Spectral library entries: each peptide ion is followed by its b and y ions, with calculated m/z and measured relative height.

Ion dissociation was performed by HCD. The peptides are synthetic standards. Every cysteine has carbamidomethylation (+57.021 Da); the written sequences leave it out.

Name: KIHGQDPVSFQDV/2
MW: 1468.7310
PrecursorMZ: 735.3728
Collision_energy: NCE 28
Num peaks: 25
118.086 11 y1
233.113 17 y2
242.186 7 b2
340.180 2 b6++
361.172 35 y3
379.245 27 b3
388.706 3 b7++
436.267 3 b4
438.240 13 b8++
481.756 25 b9++
508.240 12 y4
555.291 28 b10++
564.325 20 b5
595.272 14 y5
619.320 73 b11++
676.833 100 b12++
679.352 78 b6
776.405 3 b7
791.393 30 y7
875.473 89 b8
906.420 4 y8
962.505 36 b9
1109.574 41 b10
1228.559 5 y11
1237.632 9 b11

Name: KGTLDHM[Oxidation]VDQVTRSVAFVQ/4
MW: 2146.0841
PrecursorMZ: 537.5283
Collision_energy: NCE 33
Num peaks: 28
147.076 100 y1
186.124 1 b2
246.145 9 y2
258.145 1 b5++
287.171 1 b3
326.674 2 b6++
400.192 6 b7++
403.730 1 y7++
449.726 2 b8++
499.921 1 b13+++
507.240 5 b9++
515.282 5 b5
528.931 7 b14+++
561.954 8 b15+++
571.269 2 b10++
585.633 17 b16+++
620.803 1 b11++
625.330 1 y11++
634.656 1 b17+++
652.341 2 b6
749.378 1 b13++
792.894 3 b14++
799.377 1 b7
842.428 6 b15++
877.946 29 b16++
898.445 1 b8
951.481 15 b17++
1013.472 1 b9

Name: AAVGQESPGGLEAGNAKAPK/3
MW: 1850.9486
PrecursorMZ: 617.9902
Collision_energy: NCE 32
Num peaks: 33
143.081 31 b2
147.113 10 y1
242.150 17 b3
244.166 56 y2
299.171 8 b4
315.203 22 y3
343.203 3 y7++
378.722 7 y8++
427.230 3 b5
443.243 3 y9++
443.298 3 y4
514.335 3 y5
528.296 6 y11++
556.273 2 b6
556.807 8 y12++
605.333 100 y13++
628.378 3 y6
643.305 2 b7
648.849 54 y14++
685.399 25 y7
713.370 27 y15++
756.436 25 y8
769.384 12 b17++
777.400 10 y16++
805.910 66 y17++
854.400 9 b10
855.444 16 y18++
885.479 22 y9
967.484 9 b11
1055.584 3 y11
1112.606 9 y12
1209.659 28 y13
1296.691 3 y14

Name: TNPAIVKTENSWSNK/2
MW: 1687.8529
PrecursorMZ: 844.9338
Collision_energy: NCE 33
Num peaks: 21
147.113 3 y1
216.098 46 b2
261.156 17 y2
313.151 18 b3
348.188 26 y3
384.188 53 b4
497.272 20 b5
534.267 9 y4
596.340 6 b6
621.299 13 y5
653.344 10 y11++
735.342 15 y6
737.388 100 y13++
794.410 6 y14++
864.385 13 y7
965.432 52 y8
1093.527 53 y9
1192.596 58 y10
1305.680 19 y11
1376.717 8 y12
1473.770 19 y13

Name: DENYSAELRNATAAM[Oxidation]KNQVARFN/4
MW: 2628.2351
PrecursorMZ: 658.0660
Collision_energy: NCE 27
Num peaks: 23
133.061 32 y1
245.077 57 b2
359.120 31 b3
436.230 3 y3
488.770 3 y8++
507.267 7 y4
522.183 8 b4
562.287 4 y9++
569.962 4 y15+++
597.806 6 y10++
606.336 7 y5
607.656 10 y16+++
633.325 13 y11++
650.671 17 y17+++
674.350 43 y18+++
683.848 11 y12++
703.360 100 y19+++
734.394 4 y6
757.715 54 y20+++
795.729 66 y21+++
833.068 4 b22+++
848.437 10 y7
1054.537 4 y19++

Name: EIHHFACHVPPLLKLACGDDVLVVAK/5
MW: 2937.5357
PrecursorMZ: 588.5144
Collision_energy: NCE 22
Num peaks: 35
159.113 1 y3++
208.647 6 y4++
218.150 13 y2
243.134 2 b2
265.189 19 y5++
314.723 6 y6++
317.218 32 y3
372.237 3 y7++
377.843 3 b9+++
380.193 2 b3
410.194 5 b10+++
416.287 65 y4
442.545 1 b11+++
480.240 2 b12+++
516.727 16 b8++
529.371 100 y5
566.261 37 b9++
598.328 2 b15+++
603.350 17 y17+++
614.788 3 b10++
622.007 8 b16+++
628.439 12 y6
663.314 1 b11++
675.350 10 b17+++
694.357 5 b18+++
719.856 6 b12++
732.700 13 b19+++
743.466 10 y7
771.042 78 b20+++
776.398 6 b13++
804.065 29 b21+++
841.759 7 b22+++
904.521 5 y17++
1032.447 1 b8
1131.515 9 b9